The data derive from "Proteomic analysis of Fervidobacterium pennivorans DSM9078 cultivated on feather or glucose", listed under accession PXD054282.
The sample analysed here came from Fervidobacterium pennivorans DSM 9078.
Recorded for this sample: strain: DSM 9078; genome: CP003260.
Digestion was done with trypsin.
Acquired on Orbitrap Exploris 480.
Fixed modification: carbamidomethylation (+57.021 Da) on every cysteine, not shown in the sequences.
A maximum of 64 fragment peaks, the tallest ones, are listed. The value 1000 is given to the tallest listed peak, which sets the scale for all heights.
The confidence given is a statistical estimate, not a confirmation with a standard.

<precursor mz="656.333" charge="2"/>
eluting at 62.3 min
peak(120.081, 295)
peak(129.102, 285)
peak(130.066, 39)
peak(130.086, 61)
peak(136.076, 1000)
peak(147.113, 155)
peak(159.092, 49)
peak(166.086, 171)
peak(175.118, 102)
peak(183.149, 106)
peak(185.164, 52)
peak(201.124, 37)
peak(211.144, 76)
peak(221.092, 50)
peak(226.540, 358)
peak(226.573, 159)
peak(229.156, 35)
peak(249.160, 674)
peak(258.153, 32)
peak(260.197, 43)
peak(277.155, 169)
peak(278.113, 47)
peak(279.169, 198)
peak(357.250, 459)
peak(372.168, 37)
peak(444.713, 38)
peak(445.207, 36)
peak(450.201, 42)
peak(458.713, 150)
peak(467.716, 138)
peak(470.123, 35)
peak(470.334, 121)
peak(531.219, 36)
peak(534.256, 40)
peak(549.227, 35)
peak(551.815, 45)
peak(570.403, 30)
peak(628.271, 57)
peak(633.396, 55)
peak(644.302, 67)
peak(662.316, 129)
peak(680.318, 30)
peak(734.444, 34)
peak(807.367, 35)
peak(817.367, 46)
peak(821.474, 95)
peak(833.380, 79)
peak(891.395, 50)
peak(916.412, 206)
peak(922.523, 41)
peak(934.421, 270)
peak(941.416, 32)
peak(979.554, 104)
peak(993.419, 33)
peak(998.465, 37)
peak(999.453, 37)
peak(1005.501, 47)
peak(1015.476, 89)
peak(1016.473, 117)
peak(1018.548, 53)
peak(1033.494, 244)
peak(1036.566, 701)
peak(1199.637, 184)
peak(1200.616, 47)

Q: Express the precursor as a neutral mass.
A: 1310.651 Da, obtained as 2 × (m/z − 1.00728).

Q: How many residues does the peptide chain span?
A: Its length is 11 residues.

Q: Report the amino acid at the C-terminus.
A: F (phenylalanine).

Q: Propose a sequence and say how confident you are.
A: KFEEQGNTVIF
Certainty: high

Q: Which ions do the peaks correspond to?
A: imm(F) = 120.081; y1 = 166.086; y2 = 279.169; b8-18^2 = 458.713; b8^2 = 467.716; b4 = 534.256; b5-18 = 644.302; b5 = 662.316; b7 = 833.380; b8-18 = 916.412; b8 = 934.421; a9 = 1005.501; b9-18 = 1015.476; b9-17 = 1016.473; b9 = 1033.494

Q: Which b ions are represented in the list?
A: b4, b5, b7, b8 and b9.

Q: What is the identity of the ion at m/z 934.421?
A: The ion b8 gives the peak at m/z 934.421; it corresponds to the first 8 residues (KFEEQGNT), charge 1+.

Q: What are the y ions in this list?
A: y1 and y2.

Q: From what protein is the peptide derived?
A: Polymerase/histidinol phosphatase N-terminal domain-containing protein (Ferpe_0423, H9UAM0), residues 472 to 482.